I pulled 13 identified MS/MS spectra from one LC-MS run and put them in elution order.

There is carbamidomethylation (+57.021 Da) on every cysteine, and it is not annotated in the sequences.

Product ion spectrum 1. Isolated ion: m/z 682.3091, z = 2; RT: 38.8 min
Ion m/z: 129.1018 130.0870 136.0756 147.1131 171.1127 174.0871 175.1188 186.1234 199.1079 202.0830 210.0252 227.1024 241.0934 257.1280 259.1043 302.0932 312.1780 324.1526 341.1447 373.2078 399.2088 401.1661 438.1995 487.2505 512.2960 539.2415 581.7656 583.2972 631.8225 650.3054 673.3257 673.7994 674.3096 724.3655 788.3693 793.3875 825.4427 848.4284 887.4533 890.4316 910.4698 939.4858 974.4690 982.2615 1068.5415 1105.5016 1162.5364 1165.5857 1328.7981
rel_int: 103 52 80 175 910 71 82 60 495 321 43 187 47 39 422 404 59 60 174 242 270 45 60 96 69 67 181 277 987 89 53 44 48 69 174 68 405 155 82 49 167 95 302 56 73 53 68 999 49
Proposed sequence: NSGMSVM(ox)EISHR (confidence 0.99)
Theoretical neutral mass: 1362.6020 Da
Matched intensity: 27%
Measured neutral mass: 1362.604 Da
What each peak is: a2 = 174.09; y1 = 175.12; b2 = 202.08; b3-H2O = 241.09; b3 = 259.10; y2 = 312.18; y3 = 399.21; y4 = 512.30; y10++ = 581.77; prec-CH4SO++ = 650.31; prec-NH3++ = 673.80; y6 = 788.37; y7 = 887.45; y8-CH4SO = 910.47; y8 = 974.47; y9 = 1105.50; y10 = 1162.54

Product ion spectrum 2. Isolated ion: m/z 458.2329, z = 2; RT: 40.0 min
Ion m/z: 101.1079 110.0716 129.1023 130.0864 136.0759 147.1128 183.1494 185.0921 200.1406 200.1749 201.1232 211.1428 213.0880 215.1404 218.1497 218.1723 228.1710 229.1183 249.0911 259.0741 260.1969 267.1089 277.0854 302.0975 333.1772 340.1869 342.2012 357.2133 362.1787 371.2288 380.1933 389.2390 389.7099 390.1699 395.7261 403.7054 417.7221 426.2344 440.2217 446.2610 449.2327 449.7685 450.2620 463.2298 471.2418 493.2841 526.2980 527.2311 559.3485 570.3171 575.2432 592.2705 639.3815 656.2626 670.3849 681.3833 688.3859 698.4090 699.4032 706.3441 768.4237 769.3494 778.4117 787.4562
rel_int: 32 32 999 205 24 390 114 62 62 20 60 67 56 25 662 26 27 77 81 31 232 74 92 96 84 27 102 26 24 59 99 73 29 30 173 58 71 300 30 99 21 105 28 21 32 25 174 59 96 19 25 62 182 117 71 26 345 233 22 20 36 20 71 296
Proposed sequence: M(ox)ELHELK (confidence 0.99)
Theoretical neutral mass: 914.4532 Da
Matched intensity: 47%
Measured neutral mass: 914.451 Da
What each peak is: imm K = 101.11; imm H = 110.07; y1-H2O = 129.10; y1-NH3 = 130.09; y1 = 147.11; b2-CH4SO = 213.09; a2 = 249.09; b2-H2O = 259.07; y2 = 260.20; b2 = 277.09; y3-H2O = 371.23; internal ELH = 380.19; y3 = 389.24; b3 = 390.17; prec-CH4SO++ = 426.23; prec-H2O++ = 449.23; b4-CH4SO = 463.23; y4 = 526.30; b4 = 527.23; b5-CH4SO = 592.27; y5 = 639.38; y6 = 768.42; b6 = 769.35
Likely also present: KVEILDAK (2+), giving y2 = 218.15; b2 = 228.17; y3 = 333.18; b3 = 357.21; y4 = 446.26; y5 = 559.35; y6 = 688.39; b6 = 698.41; y7 = 787.46

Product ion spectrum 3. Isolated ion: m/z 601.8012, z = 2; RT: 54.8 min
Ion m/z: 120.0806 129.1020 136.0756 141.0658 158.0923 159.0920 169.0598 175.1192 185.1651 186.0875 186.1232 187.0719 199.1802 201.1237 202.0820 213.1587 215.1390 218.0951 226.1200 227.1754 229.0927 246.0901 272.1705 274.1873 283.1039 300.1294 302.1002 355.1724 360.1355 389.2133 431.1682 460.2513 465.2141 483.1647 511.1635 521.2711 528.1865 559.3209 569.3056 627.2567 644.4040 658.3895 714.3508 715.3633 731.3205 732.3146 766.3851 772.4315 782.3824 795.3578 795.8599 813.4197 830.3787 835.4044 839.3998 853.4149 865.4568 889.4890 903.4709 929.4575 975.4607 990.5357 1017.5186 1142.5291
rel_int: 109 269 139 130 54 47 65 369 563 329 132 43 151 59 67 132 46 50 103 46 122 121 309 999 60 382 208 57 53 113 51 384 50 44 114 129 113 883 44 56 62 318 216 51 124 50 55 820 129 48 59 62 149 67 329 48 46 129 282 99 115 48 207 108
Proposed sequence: ANNMNVVADVR (confidence 0.99)
Theoretical neutral mass: 1201.5874 Da
Matched intensity: 54%
Measured neutral mass: 1201.588 Da
What each peak is: a2 = 158.09; b2-NH3 = 169.06; y1 = 175.12; b2 = 186.09; internal AD = 187.07; internal NM-CO = 218.10; internal NN = 229.09; internal NM = 246.09; y2 = 274.19; b3-NH3 = 283.10; b3 = 300.13; internal NNM = 360.14; y3 = 389.21; b4 = 431.17; y4 = 460.25; b5-NH3 = 528.19; y5 = 559.32; b6-NH3 = 627.26; y6 = 658.39; y7 = 772.43; y8 = 903.47; y9 = 1017.52

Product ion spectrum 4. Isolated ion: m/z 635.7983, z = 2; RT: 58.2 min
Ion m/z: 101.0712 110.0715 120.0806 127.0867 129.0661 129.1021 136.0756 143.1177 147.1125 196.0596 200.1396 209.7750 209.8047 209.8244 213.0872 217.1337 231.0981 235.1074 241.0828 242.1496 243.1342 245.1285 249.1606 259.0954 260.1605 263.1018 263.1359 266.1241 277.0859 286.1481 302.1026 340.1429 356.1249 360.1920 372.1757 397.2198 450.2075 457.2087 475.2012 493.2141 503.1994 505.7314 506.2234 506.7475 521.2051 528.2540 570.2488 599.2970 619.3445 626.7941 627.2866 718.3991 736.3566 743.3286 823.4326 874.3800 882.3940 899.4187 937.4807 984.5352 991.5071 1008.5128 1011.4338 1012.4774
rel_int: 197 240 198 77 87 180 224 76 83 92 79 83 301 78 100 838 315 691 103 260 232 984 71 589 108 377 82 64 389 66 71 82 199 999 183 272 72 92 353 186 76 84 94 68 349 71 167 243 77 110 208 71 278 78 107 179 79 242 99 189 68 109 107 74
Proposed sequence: EEIYHAMHQL (confidence 0.99)
Theoretical neutral mass: 1269.5812 Da
Matched intensity: 37%
Measured neutral mass: 1269.582 Da
What each peak is: imm Q = 101.07; imm H = 110.07; imm Y = 136.08; a2 = 231.10; b2-H2O = 241.08; y2-H2O = 242.15; y2-NH3 = 243.13; b2 = 259.10; y2 = 260.16; internal HAM = 340.14; b3 = 372.18; y3 = 397.22; y7++ = 450.21; b8++ = 506.22; y8++ = 506.75; y4 = 528.25; b9++ = 570.25; y5 = 599.30; prec-H2O++ = 626.79; prec-NH3++ = 627.29; y6 = 736.36; b6 = 743.33; b7 = 874.38; y7-NH3 = 882.39; y7 = 899.42; b8 = 1011.43

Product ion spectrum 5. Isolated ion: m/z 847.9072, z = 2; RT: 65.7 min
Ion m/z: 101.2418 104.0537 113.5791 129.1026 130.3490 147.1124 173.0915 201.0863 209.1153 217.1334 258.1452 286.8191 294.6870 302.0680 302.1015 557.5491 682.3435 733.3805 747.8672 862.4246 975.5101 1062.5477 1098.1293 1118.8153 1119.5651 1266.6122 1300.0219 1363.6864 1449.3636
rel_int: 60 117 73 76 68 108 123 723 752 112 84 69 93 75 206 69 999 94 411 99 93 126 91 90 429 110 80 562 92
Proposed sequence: AEMPFGSIEATREEK (confidence 0.99)
Theoretical neutral mass: 1693.7981 Da
Matched intensity: 68%
Measured neutral mass: 1693.800 Da
What each peak is: imm M = 104.05; y1-H2O = 129.10; y1 = 147.11; a2 = 173.09; b2 = 201.09; y2-H2O = 258.15; y12++ = 682.34; y6 = 733.38; y13++ = 747.87; y7 = 862.42; y8 = 975.51; y9 = 1062.55; y10 = 1119.57; y11 = 1266.61; y12 = 1363.69

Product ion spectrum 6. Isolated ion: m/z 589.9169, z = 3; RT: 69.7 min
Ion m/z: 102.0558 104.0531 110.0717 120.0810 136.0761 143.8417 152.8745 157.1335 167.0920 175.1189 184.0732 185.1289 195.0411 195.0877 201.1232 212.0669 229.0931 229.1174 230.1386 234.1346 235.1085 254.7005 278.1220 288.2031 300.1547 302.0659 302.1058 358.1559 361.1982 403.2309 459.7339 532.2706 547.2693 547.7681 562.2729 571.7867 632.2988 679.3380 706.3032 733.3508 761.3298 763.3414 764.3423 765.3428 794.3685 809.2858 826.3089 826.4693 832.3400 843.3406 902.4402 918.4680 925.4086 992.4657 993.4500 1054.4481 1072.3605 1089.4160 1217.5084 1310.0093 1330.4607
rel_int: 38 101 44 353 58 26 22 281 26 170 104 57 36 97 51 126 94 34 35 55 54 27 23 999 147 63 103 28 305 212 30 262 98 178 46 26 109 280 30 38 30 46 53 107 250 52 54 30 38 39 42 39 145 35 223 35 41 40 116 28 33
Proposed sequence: NNQGHYEMDFEDIR (confidence 0.99)
Theoretical neutral mass: 1766.7318 Da
Matched intensity: 59%
Measured neutral mass: 1766.729 Da
What each peak is: imm E = 102.06; imm M = 104.05; imm H = 110.07; imm F = 120.08; imm Y = 136.08; internal GH-CO = 167.09; y1 = 175.12; internal GH = 195.09; internal DI-CO = 201.12; b2-NH3 = 212.07; b2 = 229.09; internal DI = 229.12; y2 = 288.20; y3 = 403.23; y4 = 532.27; y5 = 679.34; y11++ = 706.30; y12-H2O++ = 761.33; y6 = 794.37; b7-NH3 = 826.31; b7 = 843.34; y7 = 925.41; y8 = 1054.45; b9-NH3 = 1072.36; b9 = 1089.42; y9 = 1217.51

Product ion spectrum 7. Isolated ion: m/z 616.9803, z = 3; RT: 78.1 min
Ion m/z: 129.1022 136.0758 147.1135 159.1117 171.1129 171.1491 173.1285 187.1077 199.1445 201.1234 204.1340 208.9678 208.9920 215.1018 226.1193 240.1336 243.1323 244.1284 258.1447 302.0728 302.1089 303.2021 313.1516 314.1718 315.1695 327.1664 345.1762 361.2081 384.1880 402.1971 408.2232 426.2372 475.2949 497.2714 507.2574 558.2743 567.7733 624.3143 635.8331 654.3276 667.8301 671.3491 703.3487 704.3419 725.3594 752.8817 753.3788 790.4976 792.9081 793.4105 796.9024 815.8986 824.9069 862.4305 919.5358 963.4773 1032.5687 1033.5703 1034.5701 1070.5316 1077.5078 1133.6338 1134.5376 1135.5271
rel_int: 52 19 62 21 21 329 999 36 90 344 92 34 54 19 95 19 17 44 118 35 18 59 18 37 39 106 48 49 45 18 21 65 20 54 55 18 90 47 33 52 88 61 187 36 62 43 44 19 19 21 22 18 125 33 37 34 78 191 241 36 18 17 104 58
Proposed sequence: SLGSVASIGNTHAFGM(ox)VGK (confidence 0.99)
Theoretical neutral mass: 1847.9200 Da
Matched intensity: 68%
Measured neutral mass: 1847.919 Da
What each peak is: y1-H2O = 129.10; y1 = 147.11; internal LG = 171.11; a2 = 173.13; y2-NH3 = 187.11; b2 = 201.12; y2 = 204.13; internal GSV-H2O = 226.12; b3-H2O = 240.13; internal GSV = 244.13; b3 = 258.14; y3 = 303.20; b4-H2O = 327.17; b4 = 345.18; b5-H2O = 426.24; b6-H2O = 497.27; y5 = 507.26; y11++ = 567.77; y12++ = 624.31; y13-CH4SO++ = 635.83; y6 = 654.33; y13++ = 667.83; y14-CH4SO++ = 671.35; y14++ = 703.35; y7 = 725.36; y15++ = 752.88; y15++ isotope = 753.38; y17-CH4SO++ = 792.91; y17-CH4SO++ isotope = 793.41; y17-H2O++ = 815.90; y17++ = 824.91; y8 = 862.43; y9 = 963.48; y11-CH4SO = 1070.53; y10 = 1077.51; y11 = 1134.54

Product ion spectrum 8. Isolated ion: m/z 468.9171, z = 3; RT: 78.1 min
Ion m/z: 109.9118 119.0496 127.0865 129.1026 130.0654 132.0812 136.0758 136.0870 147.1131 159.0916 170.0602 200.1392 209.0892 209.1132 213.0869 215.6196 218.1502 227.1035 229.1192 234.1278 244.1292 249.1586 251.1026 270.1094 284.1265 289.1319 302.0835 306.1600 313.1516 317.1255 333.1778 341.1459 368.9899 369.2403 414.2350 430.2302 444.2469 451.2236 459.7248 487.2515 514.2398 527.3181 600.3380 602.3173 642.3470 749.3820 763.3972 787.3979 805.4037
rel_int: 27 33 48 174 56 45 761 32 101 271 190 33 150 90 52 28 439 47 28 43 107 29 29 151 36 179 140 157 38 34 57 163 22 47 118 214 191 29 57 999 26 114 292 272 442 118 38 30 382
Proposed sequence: KDGILDYLGPDAK (confidence 0.99)
Theoretical neutral mass: 1403.7296 Da
Matched intensity: 67%
Measured neutral mass: 1403.729 Da
What each peak is: y1-H2O = 129.10; imm Y = 136.08; y1 = 147.11; y2-H2O = 200.14; internal PD = 213.09; y4++ = 215.62; y2 = 218.15; b2-NH3 = 227.10; internal LD = 229.12; b2 = 244.13; internal GPD = 270.11; b3-NH3 = 284.13; y3 = 333.18; internal GPDA = 341.15; b4 = 414.24; y4 = 430.23; y5 = 487.25; b5 = 527.32; y6 = 600.34; b6 = 642.35; y7 = 763.40; b7-H2O = 787.40; b7 = 805.40

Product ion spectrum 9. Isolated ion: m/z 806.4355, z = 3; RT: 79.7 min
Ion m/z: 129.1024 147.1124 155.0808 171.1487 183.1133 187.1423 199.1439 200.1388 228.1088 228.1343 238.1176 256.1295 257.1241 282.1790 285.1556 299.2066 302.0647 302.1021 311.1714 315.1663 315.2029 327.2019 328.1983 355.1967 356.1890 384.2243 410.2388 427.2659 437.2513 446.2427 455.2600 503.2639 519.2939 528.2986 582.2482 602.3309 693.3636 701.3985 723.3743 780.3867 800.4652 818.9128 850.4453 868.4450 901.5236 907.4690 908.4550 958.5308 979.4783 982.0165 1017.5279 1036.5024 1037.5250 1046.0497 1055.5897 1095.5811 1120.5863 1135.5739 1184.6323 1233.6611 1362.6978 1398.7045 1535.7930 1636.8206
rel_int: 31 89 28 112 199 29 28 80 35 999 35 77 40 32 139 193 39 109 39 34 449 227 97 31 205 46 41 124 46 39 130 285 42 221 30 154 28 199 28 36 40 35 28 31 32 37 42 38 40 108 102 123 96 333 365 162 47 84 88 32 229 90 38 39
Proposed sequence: GAVVGAGAVVTHDVEPGTVVVGMPAK (confidence 0.99)
Theoretical neutral mass: 2416.2784 Da
Matched intensity: 79%
Measured neutral mass: 2416.285 Da
What each peak is: y1-H2O = 129.10; y1 = 147.11; internal PG = 155.08; internal VV-CO = 171.15; internal VV = 199.14; a3 = 200.14; b3 = 228.13; internal PGT-H2O = 238.12; internal PGT = 256.13; internal GAGA = 257.12; internal VGAG = 285.16; a4 = 299.21; y3 = 315.20; b4 = 327.20; internal PGTV = 355.20; b5 = 384.22; a6 = 427.27; b6-H2O = 437.25; y4 = 446.24; b6 = 455.26; y5 = 503.26; y11-H2O++ = 519.29; y11++ = 528.30; y6 = 602.33; y7 = 701.40; y8 = 800.47; y16++ = 818.91; y17++ = 868.45; y9 = 901.52; y10 = 958.53; y20++ = 982.02; y21++ = 1017.53; y22-NH3++ = 1037.53; y22++ = 1046.05; y11 = 1055.59; y23++ = 1095.58; y12 = 1184.63; b14 = 1233.66; b15 = 1362.70; y15 = 1535.79; y16 = 1636.82

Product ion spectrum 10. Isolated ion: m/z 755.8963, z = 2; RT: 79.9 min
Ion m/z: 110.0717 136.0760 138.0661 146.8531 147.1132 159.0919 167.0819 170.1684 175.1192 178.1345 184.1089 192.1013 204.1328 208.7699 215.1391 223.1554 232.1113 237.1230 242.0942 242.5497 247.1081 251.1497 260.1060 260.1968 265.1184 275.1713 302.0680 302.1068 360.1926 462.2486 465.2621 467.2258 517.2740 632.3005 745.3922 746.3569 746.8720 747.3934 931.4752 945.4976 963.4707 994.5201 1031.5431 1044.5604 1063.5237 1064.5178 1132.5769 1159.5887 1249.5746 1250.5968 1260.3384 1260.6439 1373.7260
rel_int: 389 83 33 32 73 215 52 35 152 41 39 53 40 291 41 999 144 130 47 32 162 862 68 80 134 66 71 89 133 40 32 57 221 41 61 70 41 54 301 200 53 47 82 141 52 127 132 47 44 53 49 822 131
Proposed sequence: HITDVSLLDLNDR (confidence 0.99)
Theoretical neutral mass: 1509.7787 Da
Matched intensity: 56%
Measured neutral mass: 1509.778 Da
What each peak is: imm H = 110.07; y1 = 175.12; internal IT = 215.14; a2 = 223.16; b2 = 251.15; b4 = 467.23; y4 = 517.27; y5 = 632.30; y6 = 745.39; y8 = 945.50; b9 = 994.52; y9 = 1044.56; y10 = 1159.59; y11 = 1260.64; y12 = 1373.73

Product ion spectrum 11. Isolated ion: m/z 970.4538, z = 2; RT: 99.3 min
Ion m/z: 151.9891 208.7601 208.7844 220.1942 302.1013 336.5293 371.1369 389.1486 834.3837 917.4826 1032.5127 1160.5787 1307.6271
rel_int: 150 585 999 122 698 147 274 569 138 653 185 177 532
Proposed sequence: EMQMIFQDPYASLNPR (confidence 0.90)
Theoretical neutral mass: 1938.8968 Da
Matched intensity: 46%
Measured neutral mass: 1938.893 Da
What each peak is: b3-H2O = 371.14; b3 = 389.15; y8 = 917.48; y9 = 1032.51; y10 = 1160.58; y11 = 1307.63

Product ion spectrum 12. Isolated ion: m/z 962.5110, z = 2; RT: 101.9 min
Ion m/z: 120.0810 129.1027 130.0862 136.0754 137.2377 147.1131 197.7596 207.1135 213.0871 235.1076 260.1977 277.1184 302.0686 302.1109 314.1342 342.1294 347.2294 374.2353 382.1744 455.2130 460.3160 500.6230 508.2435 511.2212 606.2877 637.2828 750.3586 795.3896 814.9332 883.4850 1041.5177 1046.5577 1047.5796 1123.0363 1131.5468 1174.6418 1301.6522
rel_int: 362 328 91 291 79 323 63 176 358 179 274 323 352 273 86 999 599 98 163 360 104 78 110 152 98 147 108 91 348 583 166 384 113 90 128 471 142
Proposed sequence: (pyro)-QALPDEIKYPYYISLK (confidence 0.99)
Theoretical neutral mass: 1923.0030 Da
Matched intensity: 68%
Measured neutral mass: 1923.007 Da
What each peak is: y1-H2O = 129.10; y1-NH3 = 130.09; imm Y = 136.08; y1 = 147.11; internal PD = 213.09; y2 = 260.20; internal PDE = 342.13; y3 = 347.23; internal LPDE = 455.21; y4 = 460.32; b5 = 508.24; b6 = 637.28; b7 = 750.36; y13++ = 814.93; y7 = 883.49; b9 = 1041.52; y8 = 1046.56; y9 = 1174.64; b11 = 1301.65

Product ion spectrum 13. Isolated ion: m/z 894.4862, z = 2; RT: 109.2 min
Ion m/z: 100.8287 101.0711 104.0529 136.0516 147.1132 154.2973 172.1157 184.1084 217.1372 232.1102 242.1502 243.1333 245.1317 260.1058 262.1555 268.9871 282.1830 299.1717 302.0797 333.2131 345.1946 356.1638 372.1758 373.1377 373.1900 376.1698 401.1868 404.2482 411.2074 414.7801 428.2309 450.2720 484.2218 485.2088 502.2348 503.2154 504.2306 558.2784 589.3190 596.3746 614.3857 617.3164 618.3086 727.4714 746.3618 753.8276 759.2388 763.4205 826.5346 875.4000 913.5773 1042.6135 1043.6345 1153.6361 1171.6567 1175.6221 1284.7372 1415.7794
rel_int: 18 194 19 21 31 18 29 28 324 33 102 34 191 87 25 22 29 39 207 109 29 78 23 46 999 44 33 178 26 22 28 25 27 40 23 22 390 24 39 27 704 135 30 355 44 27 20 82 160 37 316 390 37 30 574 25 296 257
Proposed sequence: MIQMLEESVLPIASVK (confidence 0.99)
Theoretical neutral mass: 1786.9573 Da
Matched intensity: 88%
Measured neutral mass: 1786.958 Da
What each peak is: imm Q = 101.07; imm M = 104.05; y1 = 147.11; a2 = 217.14; internal QM-CO = 232.11; internal IQ = 242.15; internal LE = 243.13; b2 = 245.13; internal QM = 260.11; internal PIA = 282.18; y3 = 333.21; a3 = 345.19; b3-NH3 = 356.16; internal LEE = 372.18; b3 = 373.19; y4 = 404.25; internal QMLE = 502.23; internal MLEE = 503.22; b4 = 504.23; a5 = 589.32; y6-H2O = 596.37; y6 = 614.39; b5 = 617.32; y7 = 727.47; b6 = 746.36; y14-H2O++ = 763.42; y8 = 826.53; b7 = 875.40; y9 = 913.58; y10 = 1042.61; y11-H2O = 1153.64; y11 = 1171.66; y12 = 1284.74; y13 = 1415.78

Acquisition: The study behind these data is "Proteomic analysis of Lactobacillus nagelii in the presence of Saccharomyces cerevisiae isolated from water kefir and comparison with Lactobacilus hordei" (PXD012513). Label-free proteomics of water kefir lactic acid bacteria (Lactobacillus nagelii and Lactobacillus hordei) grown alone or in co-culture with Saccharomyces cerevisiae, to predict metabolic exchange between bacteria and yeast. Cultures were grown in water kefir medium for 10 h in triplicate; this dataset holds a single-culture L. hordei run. The sample: organism: Liquorilactobacillus hordei; strain: TMW 1.1822; material: whole culture cells; treatment: none (single culture); time: 10 hour; medium: water kefir medium. Digestion protease: trypsin. Which instrument and fragmentation? Q Exactive HF and HCD.